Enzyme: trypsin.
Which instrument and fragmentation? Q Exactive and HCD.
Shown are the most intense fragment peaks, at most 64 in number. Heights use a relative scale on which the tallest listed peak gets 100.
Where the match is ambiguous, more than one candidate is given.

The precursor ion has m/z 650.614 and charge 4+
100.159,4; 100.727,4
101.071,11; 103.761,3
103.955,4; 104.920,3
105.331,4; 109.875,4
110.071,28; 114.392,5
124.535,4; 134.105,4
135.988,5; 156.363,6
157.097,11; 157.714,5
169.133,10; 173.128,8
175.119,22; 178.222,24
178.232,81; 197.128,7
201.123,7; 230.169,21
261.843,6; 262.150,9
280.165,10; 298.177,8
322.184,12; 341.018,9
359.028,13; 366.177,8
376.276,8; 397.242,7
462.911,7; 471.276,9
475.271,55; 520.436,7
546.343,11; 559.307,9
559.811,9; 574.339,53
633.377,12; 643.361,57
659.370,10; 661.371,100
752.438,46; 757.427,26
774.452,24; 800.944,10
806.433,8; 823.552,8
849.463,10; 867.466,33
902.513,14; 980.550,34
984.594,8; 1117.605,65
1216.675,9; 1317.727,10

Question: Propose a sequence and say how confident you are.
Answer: [+229.1629]-GSTVSLQPSPVTVHIDHLVVER
Match probability: 0.99

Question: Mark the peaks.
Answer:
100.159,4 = ?; 100.727,4 = ?
101.071,11 = imm. Q; 103.761,3 = ?
103.955,4 = ?; 104.920,3 = ?
105.331,4 = ?; 109.875,4 = ?
110.071,28 = imm. H; 114.392,5 = ?
124.535,4 = ?; 134.105,4 = ?
135.988,5 = ?; 156.363,6 = ?
157.097,11 = ?; 157.714,5 = ?
169.133,10 = int PV-CO; 173.128,8 = int TV-CO
175.119,22 = y1; 178.222,24 = ?
178.232,81 = ?; 197.128,7 = int PV
201.123,7 = int TV; 230.169,21 = whole tag
261.843,6 = ?; 262.150,9 = ?
280.165,10 = int PVT-H2O; 298.177,8 = int PVT
322.184,12 = ?; 341.018,9 = ?
359.028,13 = ?; 366.177,8 = int HID
376.276,8 = ?; 397.242,7 = int PVTV
462.911,7 = ?; 471.276,9 = ?
475.271,55 = b3; 520.436,7 = ?
546.343,11 = a4; 559.307,9 = y9(2+)
559.811,9 = y9(2+)+i; 574.339,53 = b4
633.377,12 = a5; 643.361,57 = b5-H2O
659.370,10 = y11(2+); 661.371,100 = b5
752.438,46 = y6; 757.427,26 = y13(2+)
774.452,24 = b6; 800.944,10 = y14(2+)
806.433,8 = ?; 823.552,8 = ?
849.463,10 = y15(2+); 867.466,33 = y7
902.513,14 = b7; 980.550,34 = y8
984.594,8 = ?; 1117.605,65 = y9
1216.675,9 = y10; 1317.727,10 = y11

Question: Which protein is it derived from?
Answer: Similar to CG31653-PA, isoform CRA_a (Bltp3b, A6IFS5), residues 1328 to 1349.

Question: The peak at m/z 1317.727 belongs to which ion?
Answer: The ion observed at m/z 1317.727 is y11. It represents the last 11 residues (TVHIDHLVVER), charge 1+.